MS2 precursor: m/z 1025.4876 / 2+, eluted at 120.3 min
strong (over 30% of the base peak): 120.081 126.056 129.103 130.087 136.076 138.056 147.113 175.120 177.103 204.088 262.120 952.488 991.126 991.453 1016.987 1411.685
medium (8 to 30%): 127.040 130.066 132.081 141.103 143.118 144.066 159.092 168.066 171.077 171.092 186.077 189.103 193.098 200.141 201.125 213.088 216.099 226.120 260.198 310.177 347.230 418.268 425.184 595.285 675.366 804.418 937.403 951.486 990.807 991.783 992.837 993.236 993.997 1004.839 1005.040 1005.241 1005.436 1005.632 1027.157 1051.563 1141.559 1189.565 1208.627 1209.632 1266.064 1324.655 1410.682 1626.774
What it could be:
1) (cam)-FGYSQSDGTVFEQEGTLK: 0.75
Neutral mass: 2048.961 Da
Annotation:
120.081 immonium F
129.103 y1-H2O
130.087 y1-NH3
136.076 immonium Y
147.113 y1
177.103 a1
260.198 y2
262.120 b2
418.268 y4
425.184 b3
675.366 y6
804.418 y7
951.486 y8
952.488 y8 13C
1208.627 y11
1410.682 y13

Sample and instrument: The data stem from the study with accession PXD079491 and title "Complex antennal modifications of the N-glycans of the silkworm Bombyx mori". Origin (species): Bombyx mori. Silkworm proteins, HILIC-enriched and trypsin-digested in solution (or gel bands in-gel digested), run on an Ultimate 3000 nano-HPLC with PepMap precolumn and a Q Exactive HF by LC-MS/MS. Sample details: extract: HILIC glycopeptide enrichment, trypsin in-solution digest. Cleavage enzyme: trypsin. Measured on Q Exactive HF (HCD).